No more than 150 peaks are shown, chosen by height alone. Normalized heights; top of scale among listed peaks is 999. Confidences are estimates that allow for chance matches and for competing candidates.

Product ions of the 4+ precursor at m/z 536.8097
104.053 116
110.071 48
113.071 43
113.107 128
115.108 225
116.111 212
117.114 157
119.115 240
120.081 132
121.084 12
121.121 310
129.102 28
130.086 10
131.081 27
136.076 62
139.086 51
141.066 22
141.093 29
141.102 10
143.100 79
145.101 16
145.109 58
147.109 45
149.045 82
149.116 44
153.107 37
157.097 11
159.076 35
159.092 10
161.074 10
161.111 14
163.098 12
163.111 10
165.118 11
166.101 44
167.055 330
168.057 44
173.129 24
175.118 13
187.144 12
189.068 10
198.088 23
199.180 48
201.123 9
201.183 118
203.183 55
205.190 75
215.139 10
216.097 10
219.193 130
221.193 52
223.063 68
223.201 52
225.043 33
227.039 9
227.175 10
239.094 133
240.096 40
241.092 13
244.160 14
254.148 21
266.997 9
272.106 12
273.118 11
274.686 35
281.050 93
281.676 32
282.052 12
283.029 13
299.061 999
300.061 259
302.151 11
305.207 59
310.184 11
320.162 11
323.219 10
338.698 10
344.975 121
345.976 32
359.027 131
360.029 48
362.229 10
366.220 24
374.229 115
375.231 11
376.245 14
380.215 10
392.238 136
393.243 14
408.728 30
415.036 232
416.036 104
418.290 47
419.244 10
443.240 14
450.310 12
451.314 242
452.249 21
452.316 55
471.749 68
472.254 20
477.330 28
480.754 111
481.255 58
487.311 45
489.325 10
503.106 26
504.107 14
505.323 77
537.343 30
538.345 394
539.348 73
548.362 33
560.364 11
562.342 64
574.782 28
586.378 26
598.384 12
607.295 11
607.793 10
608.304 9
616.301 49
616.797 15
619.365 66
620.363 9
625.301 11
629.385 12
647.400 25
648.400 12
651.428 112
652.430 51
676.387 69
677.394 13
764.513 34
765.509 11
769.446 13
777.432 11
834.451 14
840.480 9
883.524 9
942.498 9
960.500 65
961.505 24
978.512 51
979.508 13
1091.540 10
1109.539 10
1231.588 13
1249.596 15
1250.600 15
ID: [+304.2054]-SLGGGTGSGMGTLLISK[+304.2054]
Posterior probability: 65%
Not ruled out: [+304.2054]-SLGGGTGSGMGTLLLSK[+304.2054] - 30%
I/L variants: identical fragment masses.
Measured neutral mass: 2143.210 Da
Peak identities (first sequence): 104.053 (M immonium), 113.107 (tag reporter), 115.108 (tag reporter), 116.111 (tag reporter), 117.114 (tag reporter), 119.115 (tag reporter), 121.121 (tag reporter), 216.097 (internal-GGT), 273.118 (internal-GGGT), 305.207 (tag ion), 392.238 (b1), 393.243 (b1 iso1), 451.314 (y1), 452.316 (y1 iso1), 477.330 (a2), 487.311 (b2-H2O), 505.323 (b2), 562.342 (b3), 619.365 (b4), 620.363 (b4 iso1), 651.428 (y3), 652.430 (y3 iso1), 676.387 (b5), 677.394 (b5 iso1), 764.513 (y4), 765.509 (y4 iso1), 777.432 (b6), 834.451 (b7), 960.500 (b9-H2O), 961.505 (b9-H2O iso1), 978.512 (b9), 979.508 (b9 iso1), 1091.540 (b10-H2O), 1109.539 (b10), 1249.596 (b12-H2O), 1250.600 (b12-H2O iso1)

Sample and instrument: Proteolysis was carried out with trypsin. The mass spectrometer used for acquisition was Q Exactive.